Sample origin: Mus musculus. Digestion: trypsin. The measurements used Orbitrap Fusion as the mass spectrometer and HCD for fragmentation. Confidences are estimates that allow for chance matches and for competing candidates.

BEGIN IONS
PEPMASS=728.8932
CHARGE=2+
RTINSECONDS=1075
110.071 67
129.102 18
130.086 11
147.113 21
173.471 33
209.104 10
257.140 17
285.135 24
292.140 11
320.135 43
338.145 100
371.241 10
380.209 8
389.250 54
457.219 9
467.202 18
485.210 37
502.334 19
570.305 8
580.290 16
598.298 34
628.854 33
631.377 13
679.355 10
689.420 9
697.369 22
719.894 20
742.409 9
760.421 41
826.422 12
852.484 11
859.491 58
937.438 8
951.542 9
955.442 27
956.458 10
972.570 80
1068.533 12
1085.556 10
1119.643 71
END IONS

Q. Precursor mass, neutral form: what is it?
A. Take the m/z, subtract 1.00728, multiply what remains by 2, and you get 1455.772 Da.

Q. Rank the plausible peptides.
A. EAHFLVEELK(+114.04)K
Assignment confidence: 99%

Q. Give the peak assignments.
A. {"imm H": 110.071, "y1-H2O": 129.102, "y1-NH3": 130.086, "y1": 147.113, "internal AH": 209.104, "internal HF-CO": 257.140, "internal HF": 285.135, "b3-H2O": 320.135, "b3": 338.145, "y2-H2O": 371.241, "y2": 389.250, "a4": 457.219, "b4-H2O": 467.202, "b4": 485.210, "y3": 502.334, "a5": 570.305, "b5-H2O": 580.290, "b5": 598.298, "y9++": 628.854, "y4": 631.377, "b6-H2O": 679.355, "b6": 697.369, "parent-H2O++": 719.894, "y5-H2O": 742.409, "y5": 760.421, "y6": 859.491, "b8-H2O": 937.438, "b8": 955.442, "y7": 972.570, "b9": 1068.533, "y8": 1119.643}

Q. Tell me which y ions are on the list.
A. y1, y2, y3, y4, y5, y6, y7, y8 and y9.

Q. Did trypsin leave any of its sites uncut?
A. Zero missed sites.

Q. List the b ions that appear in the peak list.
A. b3, b4, b5, b6, b8 and b9.

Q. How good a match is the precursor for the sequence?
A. Theoretical m/z = 728.8934, thus error = -0.2 ppm.